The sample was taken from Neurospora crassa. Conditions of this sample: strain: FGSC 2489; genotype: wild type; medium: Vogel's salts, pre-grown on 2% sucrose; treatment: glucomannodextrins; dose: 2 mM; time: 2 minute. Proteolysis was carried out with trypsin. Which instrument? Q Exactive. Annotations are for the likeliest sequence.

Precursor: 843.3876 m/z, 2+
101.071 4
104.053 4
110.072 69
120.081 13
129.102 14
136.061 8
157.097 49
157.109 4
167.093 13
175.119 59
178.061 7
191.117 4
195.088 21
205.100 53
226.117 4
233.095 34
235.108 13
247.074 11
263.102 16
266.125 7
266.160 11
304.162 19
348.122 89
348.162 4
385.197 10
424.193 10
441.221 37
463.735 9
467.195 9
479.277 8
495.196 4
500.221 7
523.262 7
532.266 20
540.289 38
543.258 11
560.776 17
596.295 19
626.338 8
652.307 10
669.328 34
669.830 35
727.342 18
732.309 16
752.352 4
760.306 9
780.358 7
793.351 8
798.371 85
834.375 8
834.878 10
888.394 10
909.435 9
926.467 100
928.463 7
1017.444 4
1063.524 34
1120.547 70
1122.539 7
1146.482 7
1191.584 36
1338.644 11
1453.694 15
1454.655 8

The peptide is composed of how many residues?
It contains 14 residues.

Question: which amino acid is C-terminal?
Arginine (R).

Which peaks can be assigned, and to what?
y_1 175.119 | y_2 304.162 | y_3 441.221 | y_4 540.289 | y_5 669.328 | y_6 798.371 | y_7 926.467 | y_7(2+) 463.735 | y_8 1063.524 | y_8(2+) 532.266 | y_9 1120.547 | y_9(2+) 560.776 | y_10 1191.584 | y_10(2+) 596.295 | y_11 1338.644 | y_11(2+) 669.830 | y_12 1453.694 | y_12(2+) 727.342 | b_2 233.095 | b_3 348.122 | b_4 495.196 | b_7 760.306 | b_8 888.394 | b_9 1017.444 | b_10 1146.482 | y_1-H2O 157.109 | y_3-NH3 424.193 | y_4-NH3 523.262 | y_5-NH3 652.307 | y_6-H2O 780.358 | y_7-NH3 909.435 | b_9-H2O(2+) 500.221 | a_2 205.100 | a_4 467.195 | a_7 732.309 | prec-H2O(2+) 834.375 | prec-NH3(2+) 834.878 | int. GH-CO 167.093 | int. GH 195.088 | int. DF-CO 235.108 | int. MD 247.074 | int. DF 263.102 | int. AGH 266.125 | int. HK 266.160 | imm M 104.053 | imm H 110.072 | imm F 120.081

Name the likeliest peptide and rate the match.
TMDFAGHKEEVHER (confidence 0.99)

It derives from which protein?
Ketol-acid reductoisomerase, mitochondrial (ilv-2, P38674), residues 56 to 69.

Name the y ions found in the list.
y1, y2, y3, y4, y5, y6, y7, y8, y9, y10, y11 and y12.

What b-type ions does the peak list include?
b2, b3, b4, b7, b8, b9 and b10.

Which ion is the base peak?
m/z 926.467 corresponds to y_7, i.e. the last 7 residues (KEEVHER), charge 1+.